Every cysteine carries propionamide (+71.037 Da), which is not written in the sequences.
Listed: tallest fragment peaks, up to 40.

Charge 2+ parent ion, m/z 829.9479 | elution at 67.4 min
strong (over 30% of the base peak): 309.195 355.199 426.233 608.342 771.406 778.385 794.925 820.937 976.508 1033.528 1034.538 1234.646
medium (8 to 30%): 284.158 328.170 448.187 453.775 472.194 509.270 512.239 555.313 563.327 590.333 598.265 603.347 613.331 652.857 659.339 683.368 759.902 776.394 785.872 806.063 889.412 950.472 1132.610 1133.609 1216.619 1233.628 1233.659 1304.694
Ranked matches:
1. APSVATVGSICDLNLK - 90%
PTMs: only the fixed ones | Chemical formula: C71H123N19O24S | Precursor error: +6.2 ppm | Bond coverage: 6 of 15 | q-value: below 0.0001 | Protein's organism: Homo sapiens | Stretches of unproven order: A1-V4, S9-I10, C11-K16
Peak assignments:
776.394 y(6)
976.508 y(8)
1033.528 y(9)
1132.610 y(10)
1233.659 y(11)
1304.694 y(12)
652.857 y(12)^2
355.199 b(4)
426.233 b(5)
683.368 b(8)
1216.619 y(11)-NH3
509.270 b(6)-H2O
608.342 b(7)-H2O
820.937 precursor-H2O^2
284.158 PSV internal
555.313 PSVATV internal
1034.538 y(9) isotope
1133.609 y(10) isotope

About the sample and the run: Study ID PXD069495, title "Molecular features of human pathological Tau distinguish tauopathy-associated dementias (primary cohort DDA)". Species sampled: Homo sapiens. Experimental condition: material: cerebral cortex; clinical group: chronic traumatic encephalopathy; extract: sarkosyl-insoluble fraction. Proteins were cut into peptides with trypsin. Instrument | timsTOF Pro.